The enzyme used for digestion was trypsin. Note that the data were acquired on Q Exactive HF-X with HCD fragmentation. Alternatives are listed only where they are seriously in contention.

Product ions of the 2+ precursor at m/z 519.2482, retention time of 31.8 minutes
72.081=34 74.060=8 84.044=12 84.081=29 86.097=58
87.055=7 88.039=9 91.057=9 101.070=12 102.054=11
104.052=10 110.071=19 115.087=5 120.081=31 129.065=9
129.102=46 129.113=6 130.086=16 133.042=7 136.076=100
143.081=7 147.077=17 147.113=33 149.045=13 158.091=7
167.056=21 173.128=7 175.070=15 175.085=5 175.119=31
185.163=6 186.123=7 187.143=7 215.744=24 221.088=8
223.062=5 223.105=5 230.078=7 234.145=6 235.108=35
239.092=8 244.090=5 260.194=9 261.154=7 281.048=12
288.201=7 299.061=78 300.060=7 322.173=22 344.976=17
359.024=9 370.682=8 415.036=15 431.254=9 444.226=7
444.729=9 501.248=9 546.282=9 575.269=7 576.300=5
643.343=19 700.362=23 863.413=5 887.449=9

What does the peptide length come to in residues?
Length: 10 residues.

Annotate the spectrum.
  84.081 K-NH3 immonium
  86.097 L/I immonium
  87.055 N immonium
  129.102 y1-H2O
  130.086 y1-NH3
  136.076 Y immonium
  147.077 a2
  147.113 y1
  175.070 b2
  261.154 y2
  322.173 y6²⁺
  431.254 y4
  546.282 y5
  643.343 y6
  700.362 y7
  863.413 y8

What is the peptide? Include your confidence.
  SSYGPN(+0.98)GLNK (almost certain)

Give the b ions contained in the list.
b2.

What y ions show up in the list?
y1, y2, y4, y5, y6, y7 and y8.

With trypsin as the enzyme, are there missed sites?
No missed sites.

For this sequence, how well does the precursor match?
The error is -0.7 ppm relative to the theoretical m/z of 519.2485.